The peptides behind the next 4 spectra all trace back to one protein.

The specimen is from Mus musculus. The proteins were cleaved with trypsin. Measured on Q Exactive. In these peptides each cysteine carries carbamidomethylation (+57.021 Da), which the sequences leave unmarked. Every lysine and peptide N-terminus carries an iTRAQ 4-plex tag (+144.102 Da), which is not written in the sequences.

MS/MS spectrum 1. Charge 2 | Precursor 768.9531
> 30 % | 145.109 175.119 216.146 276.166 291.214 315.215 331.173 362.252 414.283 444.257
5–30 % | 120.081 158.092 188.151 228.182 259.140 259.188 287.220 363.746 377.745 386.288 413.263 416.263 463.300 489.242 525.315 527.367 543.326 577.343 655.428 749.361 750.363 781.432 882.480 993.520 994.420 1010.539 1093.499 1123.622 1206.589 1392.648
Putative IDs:
  AVVLQTGFNTAK	99%
Identified fragments: 291.214: y1 +K; 362.252: y2 +A; 463.300: y3 +T; 577.343: y4 +N; 781.432: y6 +GF; 882.480: y7 +T; 1010.539: y8 +Q; 1123.622: y9 +L; 216.146: b1 +A; 315.215: b2 +V; 414.283: b3 +V; 527.367: b4 +L; 655.428: b5 +Q; 993.520: y8-NH3; 188.151: a1; 287.220: a2; 386.288: a3; 120.081: imm(F); 145.109: cleaved tag

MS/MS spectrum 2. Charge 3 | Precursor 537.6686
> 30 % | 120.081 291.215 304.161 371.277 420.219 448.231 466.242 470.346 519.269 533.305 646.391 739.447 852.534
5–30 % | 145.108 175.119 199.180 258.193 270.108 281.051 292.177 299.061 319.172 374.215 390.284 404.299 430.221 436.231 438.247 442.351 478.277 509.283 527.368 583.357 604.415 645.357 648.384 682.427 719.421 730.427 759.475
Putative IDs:
  LLVPGDLLILTGSR	99%
Identified fragments: 175.119: y1 +R; 319.172: y3 +GS; 420.219: y4 +T; 533.305: y5 +L; 646.391: y6 +I; 759.475: y7 +L; 258.193: b1 +L; 371.277: b2 +L; 470.346: b3 +V; 739.447: b6 +PGD; 852.534: b7 +L; 442.351: a3; 270.108: int PGD; 145.108: cleaved tag

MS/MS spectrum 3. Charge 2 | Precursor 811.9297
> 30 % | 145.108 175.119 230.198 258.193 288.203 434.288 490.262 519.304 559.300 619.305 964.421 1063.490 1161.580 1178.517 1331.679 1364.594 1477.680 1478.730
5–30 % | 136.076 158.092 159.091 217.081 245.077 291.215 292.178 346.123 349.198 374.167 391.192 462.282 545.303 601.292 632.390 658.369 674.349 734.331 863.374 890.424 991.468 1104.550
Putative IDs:
  FGLGLTSEEQEIR	99%
Identified fragments: 175.119: y1 +R; 288.203: y2 +I; 545.303: y4 +QE; 674.349: y5 +E; 890.424: y7 +SE; 991.468: y8 +T; 1104.550: y9 +L; 1161.580: y10 +G; 1331.679: y12 +GL; 292.178: b1 +F; 349.198: b2 +G; 462.282: b3 +L; 519.304: b4 +G; 632.390: b5 +L; 158.092: y1-NH3; 434.288: a3; 346.123: int SEE; 145.108: cleaved tag

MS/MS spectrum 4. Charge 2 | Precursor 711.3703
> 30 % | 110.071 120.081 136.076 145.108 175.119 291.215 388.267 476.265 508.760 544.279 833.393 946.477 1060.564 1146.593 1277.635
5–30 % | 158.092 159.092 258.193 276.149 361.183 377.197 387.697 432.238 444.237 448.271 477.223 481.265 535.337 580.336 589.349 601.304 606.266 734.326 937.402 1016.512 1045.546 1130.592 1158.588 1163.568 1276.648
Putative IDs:
  MTVIVQEMGGGR	99%
Identified fragments: 175.119: y1 +R; 477.223: y5; 606.266: y6 +E; 734.326: y7 +Q; 833.393: y8 +V; 946.477: y9 +I; 1045.546: y10 +V; 1146.593: y11 +T; 276.149: b1 +M; 377.197: b2 +T; 476.265: b3 +V; 589.349: b4 +I; 158.092: y1-NH3; 448.271: a3; 145.108: cleaved tag

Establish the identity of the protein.
Probable cation-transporting ATPase 13A4 (Atp13a4, Q5XF90).

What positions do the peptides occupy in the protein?
FGLGLTSEEQEIR (167-179), LLVPGDLLILTGSR (280-293), AVVLQTGFNTAK (367-378), MTVIVQEMGGGR (609-620).

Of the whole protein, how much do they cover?
Out of 1193 residues, 51; that is 4%.